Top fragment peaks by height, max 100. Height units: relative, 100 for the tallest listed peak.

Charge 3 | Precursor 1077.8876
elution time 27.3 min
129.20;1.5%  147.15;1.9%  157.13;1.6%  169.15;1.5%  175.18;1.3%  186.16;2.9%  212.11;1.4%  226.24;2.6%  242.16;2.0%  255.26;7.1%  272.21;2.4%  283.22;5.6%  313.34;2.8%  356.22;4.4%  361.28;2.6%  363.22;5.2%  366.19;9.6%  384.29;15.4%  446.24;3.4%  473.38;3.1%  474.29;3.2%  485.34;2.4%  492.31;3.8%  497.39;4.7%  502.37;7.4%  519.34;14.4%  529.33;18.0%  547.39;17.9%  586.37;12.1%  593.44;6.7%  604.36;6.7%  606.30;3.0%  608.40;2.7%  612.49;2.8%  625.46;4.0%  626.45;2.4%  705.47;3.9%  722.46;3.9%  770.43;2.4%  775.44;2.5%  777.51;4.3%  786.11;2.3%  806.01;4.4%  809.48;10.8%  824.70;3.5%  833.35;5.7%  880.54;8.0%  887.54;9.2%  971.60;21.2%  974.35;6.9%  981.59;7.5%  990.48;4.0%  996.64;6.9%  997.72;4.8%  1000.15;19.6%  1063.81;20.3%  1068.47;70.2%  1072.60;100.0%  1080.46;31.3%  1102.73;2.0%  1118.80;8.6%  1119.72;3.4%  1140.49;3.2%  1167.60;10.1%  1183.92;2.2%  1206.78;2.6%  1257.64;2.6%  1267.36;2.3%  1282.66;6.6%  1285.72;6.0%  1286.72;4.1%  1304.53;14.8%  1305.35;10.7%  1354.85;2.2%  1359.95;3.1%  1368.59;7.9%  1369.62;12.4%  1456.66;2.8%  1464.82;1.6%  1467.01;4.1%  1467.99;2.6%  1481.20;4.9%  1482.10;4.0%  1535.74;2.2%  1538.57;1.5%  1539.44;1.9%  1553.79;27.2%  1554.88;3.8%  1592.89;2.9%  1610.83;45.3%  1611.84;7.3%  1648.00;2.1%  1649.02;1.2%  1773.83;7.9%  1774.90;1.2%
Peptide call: SPGVRQPGSSSSSAPGQPSTGVARPTVSSGPVPR
Probability correct: 90%
Mods: none | Chemical formula: C134H223N45O48 | Monoisotopic mass: 3230.6392 Da | Precursor error: +0.5 ppm | Bond coverage: 9 of 33 | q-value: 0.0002 | Protein match: Protein SPT2 homolog (SPTY2D1, Q68D10) | Residues: 365-398
Peak labels: 175.18 [y1], 272.21 [y2], 186.16 [y3^2], 996.64 [y10], 1304.53 [y28^2], 242.16 [b3], 497.39 [b5], 625.46 [b6], 722.46 [b7], 1285.72 [b14], 1118.80 [b24^2], 997.72 [y10 13C], 1286.72 [b14 13C]

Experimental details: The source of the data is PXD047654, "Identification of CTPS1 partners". The sample is from Homo sapiens. Protein cleavage by trypsin. Acquired on Orbitrap Fusion with HCD. Fragment masses are of low resolution, good to about 0.5 m/z.